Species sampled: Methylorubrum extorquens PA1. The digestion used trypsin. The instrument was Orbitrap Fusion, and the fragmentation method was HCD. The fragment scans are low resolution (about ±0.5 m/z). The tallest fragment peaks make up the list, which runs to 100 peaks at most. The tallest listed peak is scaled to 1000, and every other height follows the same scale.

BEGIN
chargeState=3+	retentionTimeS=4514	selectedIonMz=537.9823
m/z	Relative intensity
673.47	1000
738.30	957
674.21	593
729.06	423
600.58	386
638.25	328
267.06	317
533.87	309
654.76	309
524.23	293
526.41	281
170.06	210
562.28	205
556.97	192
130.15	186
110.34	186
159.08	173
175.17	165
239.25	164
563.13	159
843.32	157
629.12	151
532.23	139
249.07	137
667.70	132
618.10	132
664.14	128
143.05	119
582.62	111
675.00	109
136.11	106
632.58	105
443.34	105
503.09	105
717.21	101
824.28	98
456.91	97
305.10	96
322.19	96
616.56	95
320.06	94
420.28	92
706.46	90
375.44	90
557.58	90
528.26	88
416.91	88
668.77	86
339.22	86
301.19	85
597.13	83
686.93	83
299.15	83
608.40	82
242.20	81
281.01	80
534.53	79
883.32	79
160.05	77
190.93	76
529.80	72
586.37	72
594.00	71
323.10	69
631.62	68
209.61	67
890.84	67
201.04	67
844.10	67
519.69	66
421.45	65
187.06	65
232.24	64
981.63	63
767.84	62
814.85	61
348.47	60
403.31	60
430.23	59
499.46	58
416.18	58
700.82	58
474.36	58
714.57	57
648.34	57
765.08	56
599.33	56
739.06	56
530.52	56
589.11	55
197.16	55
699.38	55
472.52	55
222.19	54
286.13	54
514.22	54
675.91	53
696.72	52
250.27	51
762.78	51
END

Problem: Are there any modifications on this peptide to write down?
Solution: No, nothing to report.

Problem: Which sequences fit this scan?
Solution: HEAGLVYLLTALRR - secure, 99%

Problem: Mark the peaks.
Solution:
| m/z | ion |
|---|---|
| 136.11 | immonium Y |
| 175.17 | y1+ |
| 249.07 | b2-H2O+ |
| 267.06 | b2+ |
| 320.06 | b3-H2O+ |
| 532.23 | p-H2O+++ |
| 599.33 | y5-NH3+ |
| 600.58 | y10-H2O++ |
| 638.25 | y11++ |
| 673.47 | y12++ |
| 729.06 | y13-H2O++ or y6+ |
| 738.30 | y13++ |
| 883.32 | b8+ |

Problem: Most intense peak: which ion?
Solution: m/z 673.47 is due to y12++, that is, the last 12 residues (AGLVYLLTALRR), charge 2+.

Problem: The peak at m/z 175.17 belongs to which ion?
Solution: Assignment for m/z 175.17: y1+, i.e. the last residue (R), charge 1+.

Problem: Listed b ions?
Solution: b2 and b8.